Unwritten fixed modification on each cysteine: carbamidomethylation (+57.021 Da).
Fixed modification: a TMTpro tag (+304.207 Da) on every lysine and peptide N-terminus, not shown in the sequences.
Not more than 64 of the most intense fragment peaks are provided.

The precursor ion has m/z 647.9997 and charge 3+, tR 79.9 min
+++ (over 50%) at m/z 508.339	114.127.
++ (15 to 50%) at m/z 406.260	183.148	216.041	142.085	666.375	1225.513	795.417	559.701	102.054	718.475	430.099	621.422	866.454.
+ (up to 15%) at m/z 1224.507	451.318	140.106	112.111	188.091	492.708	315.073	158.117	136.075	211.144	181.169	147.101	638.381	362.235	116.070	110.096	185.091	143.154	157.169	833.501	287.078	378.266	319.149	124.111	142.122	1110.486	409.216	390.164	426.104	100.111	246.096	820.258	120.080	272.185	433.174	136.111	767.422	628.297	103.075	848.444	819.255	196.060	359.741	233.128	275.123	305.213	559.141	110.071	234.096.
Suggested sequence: TPYEAY(ph)DPIGK (99%)
Mods: phosphorylation on Y6
Theoretical neutral mass: 1940.9782 Da
Precursor mass error: -0.5 ppm
Intensity explained: 51%
Bond coverage: 9 of 10
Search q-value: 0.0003
Observed mass: 1940.977 Da
Order not shown by the fragments: P2-Y3
Ions assigned: 102.054 imm E, 136.075 imm Y, 216.041 imm Y(ph), 305.213 intact tag, 359.741 y4²⁺, 378.266 a1, 390.164 internal PYE, 406.260 b1, 430.099 internal AY(ph)D, 451.318 y1, 508.339 y2, 559.141 internal EAY(ph)D, 621.422 y3, 638.381 a3, 666.375 b3, 718.475 y4, 767.422 a4, 795.417 b4, 819.255 internal PYEAY(ph)D, 833.501 y5, 848.444 b5-H2O, 866.454 b5, 1224.507 b7

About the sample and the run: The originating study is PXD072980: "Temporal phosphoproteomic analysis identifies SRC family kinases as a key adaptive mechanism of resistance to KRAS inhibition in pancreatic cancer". Source organism: Homo sapiens. Proteolysis: trypsin. These are HCD spectra acquired on Orbitrap Exploris 480.